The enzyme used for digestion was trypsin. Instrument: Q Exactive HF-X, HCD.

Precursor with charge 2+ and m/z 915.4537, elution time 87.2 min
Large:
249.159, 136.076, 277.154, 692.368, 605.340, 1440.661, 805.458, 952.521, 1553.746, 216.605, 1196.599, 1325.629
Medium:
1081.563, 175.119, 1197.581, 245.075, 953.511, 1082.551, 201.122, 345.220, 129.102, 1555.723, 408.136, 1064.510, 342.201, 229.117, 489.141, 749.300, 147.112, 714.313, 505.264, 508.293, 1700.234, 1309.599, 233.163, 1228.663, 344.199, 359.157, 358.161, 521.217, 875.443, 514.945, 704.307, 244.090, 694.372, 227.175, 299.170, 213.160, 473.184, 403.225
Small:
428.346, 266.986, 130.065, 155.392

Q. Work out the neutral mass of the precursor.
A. That works out to 1828.893 Da: (m/z − 1.00728) × 2.

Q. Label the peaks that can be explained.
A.
136.076	immonium Y
175.119	y1
201.122	int(LS)
227.175	int(LL)
229.117	int(LD)
245.075	int(DE)
249.159	a2
277.154	b2
342.201	int(LLD)
345.220	y3
358.161	int(LDE)
403.225	y7^2+
473.184	int(LDED)
505.264	b4
508.293	y4
605.340	y5
692.368	y6
805.458	y7
952.521	y8
1081.563	y9
1196.599	y10
1325.629	y11
1440.661	y12
1553.746	y13

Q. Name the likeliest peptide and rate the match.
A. YLLDEDEFLSPYGIR 99%

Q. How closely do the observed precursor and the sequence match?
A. That is an error of +2.5 ppm, since the calculated m/z is 915.4514.